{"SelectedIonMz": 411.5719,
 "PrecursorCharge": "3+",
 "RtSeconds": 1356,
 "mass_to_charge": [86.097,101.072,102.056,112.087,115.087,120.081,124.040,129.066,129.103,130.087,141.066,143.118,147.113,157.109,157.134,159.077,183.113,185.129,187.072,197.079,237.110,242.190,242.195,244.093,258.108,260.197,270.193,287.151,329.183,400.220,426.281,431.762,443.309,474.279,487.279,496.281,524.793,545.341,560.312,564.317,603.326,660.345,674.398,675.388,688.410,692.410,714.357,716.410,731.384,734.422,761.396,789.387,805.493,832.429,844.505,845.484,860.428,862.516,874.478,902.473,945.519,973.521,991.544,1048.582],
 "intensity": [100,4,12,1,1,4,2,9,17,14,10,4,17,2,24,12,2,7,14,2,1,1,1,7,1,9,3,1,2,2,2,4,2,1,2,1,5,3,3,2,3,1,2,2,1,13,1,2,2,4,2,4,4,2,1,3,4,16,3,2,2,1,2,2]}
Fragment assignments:
m/z 147.113: y1
m/z 260.197: y2
m/z 545.341: y4
m/z 692.410: y5
m/z 805.493: y6
m/z 862.516: y7
m/z 431.762: y7++
m/z 496.281: y8++
m/z 1048.582: y9
m/z 524.793: y9++
m/z 560.312: y10++
m/z 185.129: b2
m/z 129.103: y1-H2O
m/z 130.087: y1-NH3
m/z 674.398: y5-H2O
m/z 675.388: y5-NH3
m/z 844.505: y7-H2O
m/z 845.484: y7-NH3
m/z 487.279: y8-H2O++
m/z 157.134: a2
m/z 101.072: int AG-CO
m/z 129.066: int AG
m/z 159.077: int GE-CO
m/z 187.072: int GE
m/z 244.093: int GEG
m/z 258.108: int AGE
m/z 474.279: int GLFR
m/z 86.097: imm. L/I
m/z 102.056: imm. E
m/z 112.087: imm. R-NH3
m/z 120.081: imm. F
Peptide call: LAGEGLFRELK, 99%
Mods: none
Elemental formula: C56H93N15O16
Error: +1.1 ppm
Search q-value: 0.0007
From protein: Small ribosomal subunit protein bS21 (rpsU, A0A0K2GJ41)
Location: 21-31
Neutral mass: 1231.694 Da

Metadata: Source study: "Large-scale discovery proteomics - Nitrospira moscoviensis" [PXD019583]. In terms of species, the sample is from Nitrospira moscoviensis. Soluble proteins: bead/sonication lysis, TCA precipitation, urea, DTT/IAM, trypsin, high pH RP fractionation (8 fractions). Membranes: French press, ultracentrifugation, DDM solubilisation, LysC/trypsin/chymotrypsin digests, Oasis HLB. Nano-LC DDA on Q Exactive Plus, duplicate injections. Recorded for this sample: strain: M-1; genome: NZ_CP011801.1; material: cells; medium: NOB mineral salts medium with nitrite; setting: membrane bioreactor, steady state; extract: membrane protein fraction (DDM solubilised). Protease: trypsin.